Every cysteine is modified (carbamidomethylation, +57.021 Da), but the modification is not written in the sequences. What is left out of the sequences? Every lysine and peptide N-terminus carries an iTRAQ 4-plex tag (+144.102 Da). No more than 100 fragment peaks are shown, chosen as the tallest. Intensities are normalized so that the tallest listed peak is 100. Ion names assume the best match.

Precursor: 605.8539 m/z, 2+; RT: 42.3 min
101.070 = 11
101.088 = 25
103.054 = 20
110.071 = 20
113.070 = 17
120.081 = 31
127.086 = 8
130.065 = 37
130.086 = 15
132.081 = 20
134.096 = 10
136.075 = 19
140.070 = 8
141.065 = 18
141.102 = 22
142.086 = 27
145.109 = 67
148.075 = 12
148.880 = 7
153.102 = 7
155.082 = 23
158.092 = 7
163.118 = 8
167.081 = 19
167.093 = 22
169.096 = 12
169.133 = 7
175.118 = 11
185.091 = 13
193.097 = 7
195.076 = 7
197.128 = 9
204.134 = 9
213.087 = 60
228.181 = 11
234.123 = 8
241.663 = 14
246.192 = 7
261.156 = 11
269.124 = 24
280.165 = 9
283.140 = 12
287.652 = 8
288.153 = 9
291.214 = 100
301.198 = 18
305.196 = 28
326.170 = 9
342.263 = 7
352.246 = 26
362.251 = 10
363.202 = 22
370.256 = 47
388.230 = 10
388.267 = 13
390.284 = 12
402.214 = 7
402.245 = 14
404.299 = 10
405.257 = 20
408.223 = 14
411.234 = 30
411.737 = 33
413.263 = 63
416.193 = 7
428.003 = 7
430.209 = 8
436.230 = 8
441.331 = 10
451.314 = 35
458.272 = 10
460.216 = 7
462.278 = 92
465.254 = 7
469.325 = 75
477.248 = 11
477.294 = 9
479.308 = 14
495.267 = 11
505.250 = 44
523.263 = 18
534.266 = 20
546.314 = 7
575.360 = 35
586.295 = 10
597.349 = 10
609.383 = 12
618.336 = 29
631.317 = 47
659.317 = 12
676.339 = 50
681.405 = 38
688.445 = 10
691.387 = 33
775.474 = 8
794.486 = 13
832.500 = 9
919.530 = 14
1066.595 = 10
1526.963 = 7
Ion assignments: 291.214 [y1+]; 405.257 [y2+]; 462.278 [y3+]; 575.360 [y4+]; 688.445 [y5+]; 775.474 [y6+]; 832.500 [y7+]; 919.530 [y8+]; 436.230 [b3+]; 523.263 [b4+]; 388.230 [y2-NH3+]; 505.250 [b4-H2O+]; 618.336 [b5-H2O+]; 495.267 [a4+]; 120.081 [imm. F]; 145.109 [intact tag]
Likeliest peptide: FSGSILGNK
Reliability: 0.50
Alternatives: FSGSLIGNK, 0.50
Mass alone cannot separate the I and L versions.
Measured neutral mass: 1209.693 Da

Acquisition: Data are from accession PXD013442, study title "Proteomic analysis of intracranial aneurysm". Origin (species): Homo sapiens. Recorded for this sample: material: brain vessel tissue; groups in itraq mix: control and three intracranial aneurysm subgroups (pooled). Cleavage enzyme: trypsin. Run on LTQ Orbitrap, fragmented with HCD.